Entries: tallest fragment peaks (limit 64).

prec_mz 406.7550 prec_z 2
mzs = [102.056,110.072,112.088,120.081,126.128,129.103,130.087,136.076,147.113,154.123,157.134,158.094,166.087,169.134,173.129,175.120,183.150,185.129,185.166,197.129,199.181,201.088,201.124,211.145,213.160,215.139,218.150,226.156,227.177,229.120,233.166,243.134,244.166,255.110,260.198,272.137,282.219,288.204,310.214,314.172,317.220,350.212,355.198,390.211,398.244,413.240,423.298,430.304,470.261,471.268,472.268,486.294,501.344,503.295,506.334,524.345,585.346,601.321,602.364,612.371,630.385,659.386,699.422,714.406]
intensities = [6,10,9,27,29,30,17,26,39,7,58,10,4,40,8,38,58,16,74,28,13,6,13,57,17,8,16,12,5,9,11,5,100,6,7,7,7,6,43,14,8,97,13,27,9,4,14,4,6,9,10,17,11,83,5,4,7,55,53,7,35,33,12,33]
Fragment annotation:
| m/z | ion |
|---|---|
| 175.120 | y1 |
| 390.211 | y3 |
| 503.295 | y4 |
| 602.364 | y5 |
| 211.145 | b2 |
| 310.214 | b3 |
| 423.298 | b4 |
| 524.345 | b5 |
| 158.094 | y1-NH3 |
| 272.137 | y2-NH3 |
| 506.334 | b5-H2O |
| 183.150 | a2 |
| 282.219 | a3 |
| 398.244 | precursor-NH3^2 |
| 112.088 | imm R-NH3 |
Best match: PLVLTNR (confidence 0.95)
Mods: none | Molecular formula: C36H65N11O10 | Intensity explained: 29% | Bonds covered: 5 of 6 | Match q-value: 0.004 | Species: Homo sapiens | Neutral mass: 811.495 Da | Specificity: one end was not made by the enzyme

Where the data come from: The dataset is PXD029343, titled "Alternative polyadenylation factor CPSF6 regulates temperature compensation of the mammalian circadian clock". Taxonomy: Homo sapiens. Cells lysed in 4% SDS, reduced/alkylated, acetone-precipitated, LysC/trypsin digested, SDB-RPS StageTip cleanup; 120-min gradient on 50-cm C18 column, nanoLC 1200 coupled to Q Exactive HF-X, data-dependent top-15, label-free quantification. Recorded for this sample: strain: U-2 OS; material: cells. The protease here was trypsin. The fragments were produced by HCD.